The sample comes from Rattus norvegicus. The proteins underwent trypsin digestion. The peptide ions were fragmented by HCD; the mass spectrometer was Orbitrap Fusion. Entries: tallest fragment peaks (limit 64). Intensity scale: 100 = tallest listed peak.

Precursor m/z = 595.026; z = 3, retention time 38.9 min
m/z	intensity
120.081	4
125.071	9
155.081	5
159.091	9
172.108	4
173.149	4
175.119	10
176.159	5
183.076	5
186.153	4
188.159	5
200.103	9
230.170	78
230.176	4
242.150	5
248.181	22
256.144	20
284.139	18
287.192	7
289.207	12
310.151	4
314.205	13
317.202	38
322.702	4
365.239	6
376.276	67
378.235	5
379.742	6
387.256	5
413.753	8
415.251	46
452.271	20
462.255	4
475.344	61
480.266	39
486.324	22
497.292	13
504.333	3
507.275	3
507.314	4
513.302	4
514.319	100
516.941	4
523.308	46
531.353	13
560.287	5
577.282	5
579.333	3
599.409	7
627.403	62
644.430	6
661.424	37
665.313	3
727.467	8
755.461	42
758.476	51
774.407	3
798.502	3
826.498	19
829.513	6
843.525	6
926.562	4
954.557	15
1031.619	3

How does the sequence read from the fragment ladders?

The precursor m/z of 595.026 at charge 3+ translates to a neutral mass of 1782.056 Da.

y ions: C-terminus first, starting mass water plus a proton (19.018):
y1 376.276: +357.258 = K(+229.16)
y2 475.344: +99.068 = V
y3 661.424: +186.080 = W
y4 758.476: +97.052 = P
y5 829.513: +71.037 = A
What remains between the final y ion and the whole peptide (MH+)? 953.55 = an unresolved gap

Series: b; read from: N-terminus; start: a proton (1.007):
b1 287.192: +286.185 = G with the terminal +229.16
b2 415.251: +128.059 = Q
b3 514.319: +99.068 = V
b4 627.403: +113.084 = L/I
b5 755.461: +128.058 = Q
b6 826.498: +71.037 = A
b7 954.557: +128.059 = Q

Matched peptide: [TMT6plex]-GQVLQAQAPWVK[TMT6plex]. Calculated mass: 1782.056 Da. The mass differences alone cannot distinguish L from I.

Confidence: very strong
Annotated peaks: 376.28 [y1] | 475.34 [y2] | 661.42 [y3] | 758.48 [y4] | 379.74 [y4²⁺] | 829.51 [y5] | 287.19 [b1] | 415.25 [b2] | 514.32 [b3] | 627.40 [b4] | 755.46 [b5] | 826.50 [b6] | 954.56 [b7] | 322.70 [y3-NH3²⁺] | 497.29 [b3-NH3] | 387.26 [a2] | 486.32 [a3] | 599.41 [a4] | 727.47 [a5] | 798.50 [a6] | 926.56 [a7] | 172.11 [internal QA-CO] | 200.10 [internal QA] | 242.15 [internal LQ] | 256.14 [internal PW-CO] | 284.14 [internal PW] | 159.09 [imm. W] | 230.17 [cleaved tag]